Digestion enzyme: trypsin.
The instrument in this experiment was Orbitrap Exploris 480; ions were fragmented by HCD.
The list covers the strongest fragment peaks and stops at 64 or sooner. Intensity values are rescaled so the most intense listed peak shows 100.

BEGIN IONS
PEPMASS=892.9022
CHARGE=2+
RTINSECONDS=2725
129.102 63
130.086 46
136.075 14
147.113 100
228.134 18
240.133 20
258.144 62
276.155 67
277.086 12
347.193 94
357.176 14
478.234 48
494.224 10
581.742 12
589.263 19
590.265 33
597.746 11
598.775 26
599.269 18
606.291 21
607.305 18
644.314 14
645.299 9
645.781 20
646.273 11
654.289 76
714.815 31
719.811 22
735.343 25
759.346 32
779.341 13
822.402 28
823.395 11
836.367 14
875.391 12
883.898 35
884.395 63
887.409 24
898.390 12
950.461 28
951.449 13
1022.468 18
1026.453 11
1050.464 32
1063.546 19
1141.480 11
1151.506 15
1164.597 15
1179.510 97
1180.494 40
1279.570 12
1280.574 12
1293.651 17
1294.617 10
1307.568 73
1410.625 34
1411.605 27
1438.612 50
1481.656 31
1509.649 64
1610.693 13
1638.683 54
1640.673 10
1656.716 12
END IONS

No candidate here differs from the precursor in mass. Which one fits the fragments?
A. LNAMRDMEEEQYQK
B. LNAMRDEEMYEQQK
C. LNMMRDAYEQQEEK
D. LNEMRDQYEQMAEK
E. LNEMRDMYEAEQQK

Choice D (LNEMRDQYEQMAEK). Totals of matched b and y ions: 5 for A, 5 for B, 7 for C, 26 for D and 11 for E.

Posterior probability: 99%
Peaks accounted for: 129.102 y(1)-H2O | 130.086 y(1)-NH3 | 136.075 Imm-Y | 147.113 y(1) | 228.134 b(2) | 258.144 y(2)-H2O | 276.155 y(2) | 347.193 y(3) | 357.176 b(3) | 478.234 y(4) | 581.742 b(9)-NH3²⁺ | 589.263 y(5)-NH3 | 590.265 b(9)²⁺ | 606.291 y(5) | 644.314 b(5) | 645.781 b(10)-NH3²⁺ | 654.289 b(10)²⁺ | 714.815 y(11)²⁺ | 719.811 b(11)²⁺ | 735.343 y(6) | 759.346 b(6) | 779.341 y(12)²⁺ | 836.367 y(13)²⁺ | 883.898 precursor-H2O²⁺ | 884.395 precursor-NH3²⁺ | 887.409 b(7) | 898.390 y(7) | 1022.468 a(8) | 1026.453 y(8) | 1050.464 b(8) | 1141.480 y(9) | 1179.510 b(9) | 1279.570 y(10)-H2O | 1280.574 y(10)-NH3 | 1307.568 b(10) | 1410.625 y(11)-H2O | 1411.605 y(11)-NH3 | 1438.612 b(11) | 1481.656 a(12) | 1509.649 b(12) | 1610.693 a(13) | 1638.683 b(13)